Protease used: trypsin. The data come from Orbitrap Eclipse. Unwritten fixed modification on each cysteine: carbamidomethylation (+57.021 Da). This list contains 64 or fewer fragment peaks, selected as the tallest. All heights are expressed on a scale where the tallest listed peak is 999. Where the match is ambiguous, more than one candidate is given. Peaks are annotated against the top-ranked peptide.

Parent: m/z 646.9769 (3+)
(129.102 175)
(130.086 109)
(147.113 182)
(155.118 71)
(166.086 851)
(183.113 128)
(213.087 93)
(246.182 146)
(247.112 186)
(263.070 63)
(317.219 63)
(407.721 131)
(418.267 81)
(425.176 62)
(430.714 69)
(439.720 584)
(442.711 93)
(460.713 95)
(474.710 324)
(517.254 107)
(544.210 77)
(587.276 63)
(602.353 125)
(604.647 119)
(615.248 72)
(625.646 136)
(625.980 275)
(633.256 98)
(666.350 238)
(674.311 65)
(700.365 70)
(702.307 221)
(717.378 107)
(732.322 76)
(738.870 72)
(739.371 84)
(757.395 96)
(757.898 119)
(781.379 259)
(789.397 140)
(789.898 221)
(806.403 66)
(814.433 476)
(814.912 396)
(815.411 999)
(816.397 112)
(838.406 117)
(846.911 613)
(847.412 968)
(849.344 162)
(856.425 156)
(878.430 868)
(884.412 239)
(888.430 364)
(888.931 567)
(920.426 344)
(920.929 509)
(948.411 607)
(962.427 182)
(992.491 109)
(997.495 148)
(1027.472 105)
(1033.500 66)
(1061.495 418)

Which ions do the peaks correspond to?
147.113 is y1 +K; 246.182 is y2 +V; 317.219 is y3 +A; 418.267 is y4 +T; 666.350 is y6 +TM[Oxidation]; 781.379 is y7 +D; 878.430 is y8 +P; 439.720 is y8^2+; 738.870 is y13^2+; 789.397 is y14^2+ +T; 846.911 is y15^2+ +D; 920.426 is y16^2+ +M[Oxidation]; 247.112 is b2 +VM[Oxidation]; 948.411 is b8; 474.710 is b8^2+; 1061.495 is b9 +L; 129.102 is y1-18; 130.086 is y1-17; 602.353 is y6-64; 717.378 is y7-64; 814.433 is y8-64; 407.721 is y8-64^2+; 430.714 is y8-18^2+; 757.395 is y14-64^2+; 814.912 is y15-64^2+; 888.430 is y16-64^2+; 183.113 is b2-64; 884.412 is b8-64; 997.495 is b9-64; 1033.500 is a9; 625.646 is parent-64^3+; 633.256 is int(PDTM[Oxidation]TA); 625.980 is parent-64^3+ isotope; 739.371 is y13^2+ isotope; 757.898 is y14-64^2+ isotope; 789.898 is y14^2+ isotope; 847.412 is y15^2+ isotope; 888.931 is y16-64^2+ isotope; 920.929 is y16^2+ isotope

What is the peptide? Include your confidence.
1. VM[Oxidation]DTAREELPDTM[Oxidation]TAVK [firm, 99%]

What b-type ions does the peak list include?
b2, b8 and b9.

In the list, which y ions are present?
y1, y2, y3, y4, y6, y7, y8, y13, y14, y15 and y16.

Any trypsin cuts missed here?
Cleavage was missed after R6, for a total of 1.